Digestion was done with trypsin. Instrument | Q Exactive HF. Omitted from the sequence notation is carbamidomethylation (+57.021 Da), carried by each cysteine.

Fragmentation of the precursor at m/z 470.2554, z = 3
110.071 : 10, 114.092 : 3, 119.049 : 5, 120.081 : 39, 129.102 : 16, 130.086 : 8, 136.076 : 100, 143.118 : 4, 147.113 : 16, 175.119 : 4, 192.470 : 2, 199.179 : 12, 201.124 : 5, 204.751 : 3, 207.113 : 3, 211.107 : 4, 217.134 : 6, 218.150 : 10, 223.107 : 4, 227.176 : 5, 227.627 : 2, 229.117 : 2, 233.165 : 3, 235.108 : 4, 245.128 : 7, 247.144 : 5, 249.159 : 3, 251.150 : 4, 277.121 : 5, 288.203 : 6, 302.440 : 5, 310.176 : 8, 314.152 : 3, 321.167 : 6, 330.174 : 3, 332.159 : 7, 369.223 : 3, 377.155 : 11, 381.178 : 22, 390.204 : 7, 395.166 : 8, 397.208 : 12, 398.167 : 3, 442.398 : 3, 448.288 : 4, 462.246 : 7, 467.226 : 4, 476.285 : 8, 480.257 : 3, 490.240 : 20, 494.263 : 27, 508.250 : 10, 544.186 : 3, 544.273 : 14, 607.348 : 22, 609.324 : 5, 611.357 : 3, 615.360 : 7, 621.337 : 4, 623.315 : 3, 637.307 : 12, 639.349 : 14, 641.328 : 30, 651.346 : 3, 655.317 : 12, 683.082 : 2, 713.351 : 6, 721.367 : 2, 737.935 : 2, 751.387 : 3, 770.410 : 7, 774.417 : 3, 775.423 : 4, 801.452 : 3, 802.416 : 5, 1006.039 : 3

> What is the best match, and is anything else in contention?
{"KLSFYYLIM(diox)AK": "probable, 90%"}

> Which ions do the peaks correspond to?
120.081: imm. F
129.102: y1-18
130.086: y1-17
136.076: imm. Y
147.113: y1
199.179: internal LI-28
201.124: y2-17
207.113: internal SF-28
218.150: y2
227.176: internal LI
235.108: internal SF
277.121: internal IM(diox)
381.178: y3
390.204: internal LIM(diox)
448.288: a4
476.285: b4
494.263: y4
607.348: y5
611.357: a5
621.337: b5-18
623.315: b10-17(2+)
639.349: b5
770.410: y6
774.417: a6
802.416: b6

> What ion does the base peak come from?
At m/z 136.076: imm. Y, corresponding to the immonium ion of tyrosine.